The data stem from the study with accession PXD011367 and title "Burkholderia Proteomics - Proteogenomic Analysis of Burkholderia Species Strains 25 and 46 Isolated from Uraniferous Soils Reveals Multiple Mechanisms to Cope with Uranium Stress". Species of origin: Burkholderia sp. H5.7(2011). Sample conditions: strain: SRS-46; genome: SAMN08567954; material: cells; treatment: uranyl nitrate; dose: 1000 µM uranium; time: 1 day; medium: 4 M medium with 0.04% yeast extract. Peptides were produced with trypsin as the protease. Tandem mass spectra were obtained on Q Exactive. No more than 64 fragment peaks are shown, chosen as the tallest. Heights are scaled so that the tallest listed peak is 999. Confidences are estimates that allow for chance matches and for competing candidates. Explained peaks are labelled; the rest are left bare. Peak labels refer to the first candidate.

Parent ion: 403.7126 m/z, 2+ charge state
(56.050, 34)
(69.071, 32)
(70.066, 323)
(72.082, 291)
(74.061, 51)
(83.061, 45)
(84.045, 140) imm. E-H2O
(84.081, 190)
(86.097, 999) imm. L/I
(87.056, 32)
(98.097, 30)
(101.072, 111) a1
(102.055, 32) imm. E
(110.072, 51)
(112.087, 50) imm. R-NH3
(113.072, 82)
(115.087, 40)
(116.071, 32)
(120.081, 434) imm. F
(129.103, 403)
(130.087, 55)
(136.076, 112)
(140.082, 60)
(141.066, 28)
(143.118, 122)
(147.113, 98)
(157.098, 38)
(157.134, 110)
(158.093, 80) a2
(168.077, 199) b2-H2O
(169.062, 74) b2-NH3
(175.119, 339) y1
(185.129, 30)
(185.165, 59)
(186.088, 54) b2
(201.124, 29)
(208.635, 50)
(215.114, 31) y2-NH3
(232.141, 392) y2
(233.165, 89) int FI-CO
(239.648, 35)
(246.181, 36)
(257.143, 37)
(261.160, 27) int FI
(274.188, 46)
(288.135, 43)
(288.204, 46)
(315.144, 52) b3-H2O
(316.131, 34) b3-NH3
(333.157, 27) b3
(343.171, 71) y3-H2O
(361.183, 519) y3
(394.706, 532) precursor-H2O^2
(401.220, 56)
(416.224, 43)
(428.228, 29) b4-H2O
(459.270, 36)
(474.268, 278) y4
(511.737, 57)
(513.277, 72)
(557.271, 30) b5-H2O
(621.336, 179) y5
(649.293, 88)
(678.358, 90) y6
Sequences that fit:
1. QGFIEGR - secure
Modifications: none | Calculated monoisotopic mass: 805.4083 Da | Explained intensity: 62%